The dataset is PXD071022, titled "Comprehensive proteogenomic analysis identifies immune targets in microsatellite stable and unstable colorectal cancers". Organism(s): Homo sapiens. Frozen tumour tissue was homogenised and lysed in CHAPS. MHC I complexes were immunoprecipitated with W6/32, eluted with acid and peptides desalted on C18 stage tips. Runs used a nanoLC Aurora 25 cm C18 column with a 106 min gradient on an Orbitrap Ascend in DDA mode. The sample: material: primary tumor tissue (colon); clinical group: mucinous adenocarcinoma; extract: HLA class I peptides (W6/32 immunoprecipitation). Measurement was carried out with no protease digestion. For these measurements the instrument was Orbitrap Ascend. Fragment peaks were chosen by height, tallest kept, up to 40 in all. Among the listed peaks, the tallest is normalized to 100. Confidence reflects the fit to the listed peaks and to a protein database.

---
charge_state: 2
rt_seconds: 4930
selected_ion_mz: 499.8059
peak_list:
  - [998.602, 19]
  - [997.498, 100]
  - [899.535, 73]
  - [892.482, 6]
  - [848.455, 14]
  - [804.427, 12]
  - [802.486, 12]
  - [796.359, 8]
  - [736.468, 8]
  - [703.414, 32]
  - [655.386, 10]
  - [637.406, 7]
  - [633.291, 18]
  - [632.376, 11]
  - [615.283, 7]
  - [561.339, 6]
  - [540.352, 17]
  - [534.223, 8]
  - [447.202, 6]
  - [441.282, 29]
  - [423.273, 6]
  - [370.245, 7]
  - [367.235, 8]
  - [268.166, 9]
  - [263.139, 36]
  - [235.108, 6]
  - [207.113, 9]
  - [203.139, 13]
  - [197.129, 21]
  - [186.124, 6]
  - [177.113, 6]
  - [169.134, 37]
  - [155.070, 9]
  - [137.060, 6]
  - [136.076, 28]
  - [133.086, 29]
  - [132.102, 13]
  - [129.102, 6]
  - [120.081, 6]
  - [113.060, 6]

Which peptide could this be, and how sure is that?
1) VPVAAGKLPF (confidence 99%)

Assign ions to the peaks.
immonium F: 120.081
a_2: 169.134
b_2: 197.129
y_2: 263.139
int PVA: 268.166
b_4: 367.235
int AGKL: 370.245
y_5: 561.339
y_6: 632.376
y_7: 703.414
b_8: 736.468
y_8: 802.486
y_9: 899.535
precursor: 998.602